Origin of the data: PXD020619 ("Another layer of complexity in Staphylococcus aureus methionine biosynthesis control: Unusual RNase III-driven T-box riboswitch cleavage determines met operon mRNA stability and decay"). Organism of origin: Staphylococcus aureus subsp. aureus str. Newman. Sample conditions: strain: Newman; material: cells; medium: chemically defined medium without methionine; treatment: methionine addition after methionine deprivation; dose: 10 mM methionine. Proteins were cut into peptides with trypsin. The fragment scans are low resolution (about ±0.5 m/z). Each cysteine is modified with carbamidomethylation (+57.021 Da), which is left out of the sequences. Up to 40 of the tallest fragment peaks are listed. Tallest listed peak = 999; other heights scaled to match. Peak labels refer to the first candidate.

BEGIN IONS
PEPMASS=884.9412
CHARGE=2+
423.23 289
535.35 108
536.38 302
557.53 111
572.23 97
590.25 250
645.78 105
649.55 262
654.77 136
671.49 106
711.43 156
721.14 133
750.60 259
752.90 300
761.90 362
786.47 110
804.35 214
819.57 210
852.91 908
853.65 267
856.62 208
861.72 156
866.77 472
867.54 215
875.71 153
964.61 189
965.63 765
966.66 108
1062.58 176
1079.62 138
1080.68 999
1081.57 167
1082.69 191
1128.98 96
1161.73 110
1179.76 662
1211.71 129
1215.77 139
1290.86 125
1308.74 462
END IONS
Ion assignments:
423.23,y3
536.38,y4
572.23,b5-H2O
590.25,b5
649.55,y5
671.49,b6-H2O
711.43,y12++
750.60,y6
761.90,y13++
786.47,b7-H2O
804.35,b7
819.57,y14++
965.63,y8
966.66,y8 isotope
1062.58,y9-H2O
1080.68,y9
1081.57,y9 isotope
1161.73,y10-H2O
1179.76,y10
1215.77,b11-H2O
1308.74,y11
Potential peptides:
* MDTLEVDSQTLLTHR(+10) | 99%
Theoretical neutral mass: 1767.8701 Da
Explained intensity: 60%
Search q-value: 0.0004
From protein: Bleomycin resistance protein (NWMN_2420, A0A0H3KF41)
Residues: 141-155
Protein's organism: Staphylococcus aureus
Precursor neutral mass: 1767.868 Da
Residues whose order the peaks leave open: S8-Q9, T13-R15